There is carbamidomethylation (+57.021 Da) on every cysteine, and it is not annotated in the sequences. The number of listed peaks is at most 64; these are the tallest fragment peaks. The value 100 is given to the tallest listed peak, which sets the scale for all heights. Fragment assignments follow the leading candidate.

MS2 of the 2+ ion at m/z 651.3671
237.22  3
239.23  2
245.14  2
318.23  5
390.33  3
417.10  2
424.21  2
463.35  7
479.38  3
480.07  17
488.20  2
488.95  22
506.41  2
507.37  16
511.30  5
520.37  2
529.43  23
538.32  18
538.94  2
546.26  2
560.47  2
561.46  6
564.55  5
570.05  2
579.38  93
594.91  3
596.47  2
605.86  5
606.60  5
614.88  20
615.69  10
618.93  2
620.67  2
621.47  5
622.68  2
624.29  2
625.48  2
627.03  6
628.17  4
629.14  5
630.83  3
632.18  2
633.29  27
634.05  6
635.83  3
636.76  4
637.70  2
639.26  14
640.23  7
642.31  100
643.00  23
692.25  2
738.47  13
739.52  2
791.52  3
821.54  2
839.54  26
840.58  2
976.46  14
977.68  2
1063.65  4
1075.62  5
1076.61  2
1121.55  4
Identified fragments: 424.21 is y3 +QDR(+6) | 511.30 is y4 +S | 639.26 is y5 +Q | 738.47 is y6 +V | 839.54 is y7 +T | 976.46 is y8 +H | 488.95 is y8^2 | 1075.62 is y9 +V | 538.32 is y9^2 | 594.91 is y10^2 +I | 463.35 is b4 | 564.55 is b5 +T | 791.52 is b7 +VQ | 1121.55 is b10 +SQD | 621.47 is y5-H2O | 480.07 is y8-H2O^2 | 529.43 is y9-H2O^2 | 546.26 is b5-H2O | 642.31 is parent-H2O^2 | 640.23 is y5 M+1 | 739.52 is y6 M+1 | 840.58 is y7 M+1 | 1076.61 is y9 M+1
Best candidate: IIVHTVQSQDR(+6) 99%
Modifications: a heavy SILAC label on R11
Theoretical neutral mass: 1300.7195 Da
Error: +0.1 ppm
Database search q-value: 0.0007
From protein: Inhibitor of nuclear factor kappa-B kinase subunit alpha (Chuk, Q60680)
Residues the ladder does not order: Q9-D10

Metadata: The origin of the sample is Mus musculus. Sample details: strain: TtT/GF; material: cultured cells; silac mix: vehicle (light) and SB431542 TGFβ receptor I inhibitor (heavy); fraction: fraction 15. Protease used: trypsin. Instrument: LTQ Orbitrap. Fragment m/z values are accurate only to about 0.5.